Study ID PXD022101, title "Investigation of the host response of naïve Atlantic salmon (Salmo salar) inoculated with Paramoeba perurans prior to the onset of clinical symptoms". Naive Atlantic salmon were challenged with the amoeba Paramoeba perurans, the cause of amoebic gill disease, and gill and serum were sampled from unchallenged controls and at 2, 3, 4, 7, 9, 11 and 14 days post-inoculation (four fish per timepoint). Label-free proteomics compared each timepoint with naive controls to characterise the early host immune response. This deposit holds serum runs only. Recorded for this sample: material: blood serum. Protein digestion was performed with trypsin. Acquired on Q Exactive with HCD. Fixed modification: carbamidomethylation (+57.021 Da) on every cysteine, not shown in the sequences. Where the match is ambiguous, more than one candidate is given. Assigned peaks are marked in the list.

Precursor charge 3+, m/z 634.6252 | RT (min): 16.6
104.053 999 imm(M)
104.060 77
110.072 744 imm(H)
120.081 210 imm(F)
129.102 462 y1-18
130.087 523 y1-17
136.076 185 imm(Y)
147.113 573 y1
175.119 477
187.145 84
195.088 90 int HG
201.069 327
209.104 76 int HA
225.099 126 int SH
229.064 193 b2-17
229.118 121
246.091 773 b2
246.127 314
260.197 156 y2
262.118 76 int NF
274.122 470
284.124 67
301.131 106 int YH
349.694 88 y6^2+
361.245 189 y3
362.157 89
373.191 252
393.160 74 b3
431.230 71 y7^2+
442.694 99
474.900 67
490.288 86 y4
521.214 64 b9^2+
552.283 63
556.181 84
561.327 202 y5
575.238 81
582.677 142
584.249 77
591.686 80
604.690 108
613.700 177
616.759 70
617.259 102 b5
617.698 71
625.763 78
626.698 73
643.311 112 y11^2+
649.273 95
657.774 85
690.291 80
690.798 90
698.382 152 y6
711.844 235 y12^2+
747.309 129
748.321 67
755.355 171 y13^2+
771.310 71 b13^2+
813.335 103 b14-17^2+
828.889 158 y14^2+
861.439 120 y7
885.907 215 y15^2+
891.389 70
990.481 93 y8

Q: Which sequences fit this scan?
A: MNFSHGTHEYHAETIK (99%)

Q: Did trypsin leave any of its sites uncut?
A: None were missed.

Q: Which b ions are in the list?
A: b2, b3, b5, b9 and b13.

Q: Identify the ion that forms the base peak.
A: m/z 104.053 is assigned as imm(M), that is, the immonium ion of methionine.